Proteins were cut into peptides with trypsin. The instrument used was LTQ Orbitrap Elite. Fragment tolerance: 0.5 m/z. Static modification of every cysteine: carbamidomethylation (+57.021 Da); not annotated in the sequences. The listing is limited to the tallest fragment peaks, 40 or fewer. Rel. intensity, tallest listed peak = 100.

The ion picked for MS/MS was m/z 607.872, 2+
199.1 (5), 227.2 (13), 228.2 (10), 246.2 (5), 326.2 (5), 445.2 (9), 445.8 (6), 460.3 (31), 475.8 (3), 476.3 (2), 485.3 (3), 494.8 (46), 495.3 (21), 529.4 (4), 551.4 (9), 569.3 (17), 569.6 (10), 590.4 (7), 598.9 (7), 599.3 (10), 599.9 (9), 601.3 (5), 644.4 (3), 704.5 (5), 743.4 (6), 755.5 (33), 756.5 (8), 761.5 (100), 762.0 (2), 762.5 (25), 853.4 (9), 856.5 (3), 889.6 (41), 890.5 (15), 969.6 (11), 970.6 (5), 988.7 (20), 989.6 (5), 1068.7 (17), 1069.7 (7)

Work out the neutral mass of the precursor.
1213.729 Da [(m/z − 1.00728) × 2].

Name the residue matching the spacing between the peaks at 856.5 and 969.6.
Observed difference: 113.1. Matching residue: leucine or isoleucine (L/I). Residue mass: 113.1.

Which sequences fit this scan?
1. LLVKGEDTLVK: 0.99

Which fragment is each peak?
246.2 is y_2, 460.3 is y_4, 704.5 is y_6, 761.5 is y_7, 889.6 is y_8, 445.2 is y_8 2+, 988.7 is y_9, 494.8 is y_9 2+, 551.4 is y_10 2+, 227.2 is b_2, 326.2 is b_3, 755.5 is b_7, 856.5 is b_8, 969.6 is b_9, 485.3 is b_9 2+, 1068.7 is b_10, 743.4 is y_7-H2O, 199.1 is a_2, 598.9 is precursor-H2O 2+, 756.5 is b_7 iso1, 890.5 is y_8 iso1, 989.6 is y_9 iso1, 1069.7 is b_10 iso1

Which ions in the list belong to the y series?
y2, y4, y6, y7, y8, y9 and y10.

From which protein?
Pyridine nucleotide-disulfide oxidoreductase (BAE27_00795, A0A1E7YRJ4), residues 247 to 257; the same sequence is also encoded elsewhere (other genes: 1).